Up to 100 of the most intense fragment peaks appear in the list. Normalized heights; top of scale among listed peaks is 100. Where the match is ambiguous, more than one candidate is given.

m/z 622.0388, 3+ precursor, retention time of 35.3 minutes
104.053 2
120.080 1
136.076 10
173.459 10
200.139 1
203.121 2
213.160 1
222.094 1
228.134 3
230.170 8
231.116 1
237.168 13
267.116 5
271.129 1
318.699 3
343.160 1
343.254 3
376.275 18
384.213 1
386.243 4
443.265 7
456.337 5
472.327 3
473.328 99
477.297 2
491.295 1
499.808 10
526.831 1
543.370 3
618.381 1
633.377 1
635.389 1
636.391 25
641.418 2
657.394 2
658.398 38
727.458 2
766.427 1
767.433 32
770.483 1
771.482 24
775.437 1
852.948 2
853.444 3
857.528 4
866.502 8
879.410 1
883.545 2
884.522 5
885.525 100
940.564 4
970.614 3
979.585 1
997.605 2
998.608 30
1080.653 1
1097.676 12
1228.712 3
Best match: (+229.16)-ILSDLNLVMYPK(+229.16) - 99%
Elemental formula: C81[13C]8H148N16[15N]2O22S | Monoisotopic mass: 1863.0945 Da | Protein: F-actin-capping protein subunit alpha-3 (CAPZA3, Q96KX2) | Position in protein: 272-283 | Species: Homo sapiens | Neutral mass: 1863.095 Da | Stretches of unproven order: none
Identified fragments: 104.053 -> imm. M, 136.076 -> imm. Y, 200.139 -> internal LN-28, 203.121 -> internal VM-28, 213.160 -> internal LV, 228.134 -> internal LN, 230.170 -> intact tag, 231.116 -> internal VM, 237.168 -> y2^2, 318.699 -> y3^2, 343.160 -> internal DLN, 343.254 -> b1, 376.275 -> y1, 456.337 -> b2, 473.328 -> y2, 543.370 -> b3, 618.381 -> y3-18, 636.391 -> y3, 658.398 -> b4, 767.433 -> y4, 771.482 -> b5, 857.528 -> a6, 866.502 -> y5, 885.525 -> b6, 970.614 -> a7, 979.585 -> y6, 998.608 -> b7, 1080.653 -> b8-17, 1097.676 -> b8, 1228.712 -> b9

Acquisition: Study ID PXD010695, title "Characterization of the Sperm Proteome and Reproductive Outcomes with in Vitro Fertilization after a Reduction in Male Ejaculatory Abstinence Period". Sampled organism(s): Homo sapiens. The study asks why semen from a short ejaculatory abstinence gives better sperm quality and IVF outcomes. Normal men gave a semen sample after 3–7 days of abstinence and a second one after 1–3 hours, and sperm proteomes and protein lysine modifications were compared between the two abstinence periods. The protease here was trypsin. Data were collected with HCD fragmentation on Orbitrap Fusion.